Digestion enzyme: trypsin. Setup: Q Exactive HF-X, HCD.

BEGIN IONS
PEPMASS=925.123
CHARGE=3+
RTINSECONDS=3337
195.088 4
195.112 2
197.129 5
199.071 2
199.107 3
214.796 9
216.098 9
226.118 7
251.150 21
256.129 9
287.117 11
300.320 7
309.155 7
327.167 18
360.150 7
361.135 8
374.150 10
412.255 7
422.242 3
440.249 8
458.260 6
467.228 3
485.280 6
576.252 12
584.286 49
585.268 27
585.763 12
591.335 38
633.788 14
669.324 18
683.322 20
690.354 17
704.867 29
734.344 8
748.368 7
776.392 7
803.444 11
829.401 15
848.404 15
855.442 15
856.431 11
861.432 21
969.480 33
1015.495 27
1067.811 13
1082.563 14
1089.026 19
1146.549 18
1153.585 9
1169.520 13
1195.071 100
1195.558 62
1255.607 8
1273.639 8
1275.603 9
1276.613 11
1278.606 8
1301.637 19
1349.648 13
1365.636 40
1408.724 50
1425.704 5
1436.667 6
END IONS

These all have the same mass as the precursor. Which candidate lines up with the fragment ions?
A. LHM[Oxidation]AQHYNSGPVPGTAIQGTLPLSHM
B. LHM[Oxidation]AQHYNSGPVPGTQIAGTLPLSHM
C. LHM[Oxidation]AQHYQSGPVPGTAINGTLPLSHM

C; LHM[Oxidation]AQHYQSGPVPGTAINGTLPLSHM.

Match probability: 99%
What each peak is: y2+ at 287.117 | y3+ at 374.150 | y5+ at 584.286 | y8+ at 855.442 | y9+ at 969.480 | y10+ at 1082.563 | y14+ at 1408.724 | y14++ at 704.867 | b2+ at 251.150 | b6+ at 734.344 | b10+ at 1169.520 | b11++ at 633.788 | b12+ at 1365.636 | b12++ at 683.322 | b10-H2O++ at 576.252 | b12-CH4SO+ at 1301.637 | internal-PGT at 256.129 | internal-PGTA at 327.167 | internal-PGTAI at 440.249